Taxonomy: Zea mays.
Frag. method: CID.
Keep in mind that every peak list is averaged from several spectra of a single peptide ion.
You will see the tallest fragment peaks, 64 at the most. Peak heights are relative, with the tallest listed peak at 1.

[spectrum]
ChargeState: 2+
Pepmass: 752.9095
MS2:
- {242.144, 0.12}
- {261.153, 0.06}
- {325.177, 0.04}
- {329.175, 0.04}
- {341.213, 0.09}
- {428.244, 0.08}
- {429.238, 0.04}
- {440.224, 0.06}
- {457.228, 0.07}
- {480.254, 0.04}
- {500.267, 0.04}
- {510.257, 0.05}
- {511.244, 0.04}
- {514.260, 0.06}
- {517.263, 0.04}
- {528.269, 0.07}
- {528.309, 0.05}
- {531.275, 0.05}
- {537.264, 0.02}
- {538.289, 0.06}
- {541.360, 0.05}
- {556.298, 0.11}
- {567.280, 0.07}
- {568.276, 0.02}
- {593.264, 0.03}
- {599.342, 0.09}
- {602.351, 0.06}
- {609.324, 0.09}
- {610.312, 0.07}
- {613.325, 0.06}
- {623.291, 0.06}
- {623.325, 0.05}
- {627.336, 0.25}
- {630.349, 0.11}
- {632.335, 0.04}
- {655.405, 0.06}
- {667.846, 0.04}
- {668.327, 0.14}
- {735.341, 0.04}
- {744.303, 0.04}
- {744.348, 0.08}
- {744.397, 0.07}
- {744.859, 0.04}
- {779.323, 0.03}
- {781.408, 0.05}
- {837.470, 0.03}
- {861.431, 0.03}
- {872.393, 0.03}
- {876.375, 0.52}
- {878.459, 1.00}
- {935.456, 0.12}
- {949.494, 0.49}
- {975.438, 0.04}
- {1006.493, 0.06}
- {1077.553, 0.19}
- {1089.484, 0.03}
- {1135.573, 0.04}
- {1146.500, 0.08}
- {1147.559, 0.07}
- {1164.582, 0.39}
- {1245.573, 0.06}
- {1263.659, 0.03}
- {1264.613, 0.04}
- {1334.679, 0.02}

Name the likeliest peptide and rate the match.
  GLAVSQAPITSTGFR: very strong, 99%

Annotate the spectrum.
242.144: b3
341.213: b4
428.244: b5
480.254: y4
500.267: int. PITST
528.309: a6
538.289: b6-18
556.298: b6
567.280: y5
568.276: y5 M+1
599.342: a7
609.324: b7-18
610.312: b7-17
623.325: y12-18(2+)
627.336: b7
632.335: y12(2+)
667.846: y13(2+)
668.327: y6
781.408: y7
837.470: b9
861.431: y8-17
878.459: y8
949.494: y9
1077.553: y10
1147.559: y11-17
1164.582: y11
1263.659: y12
1334.679: y13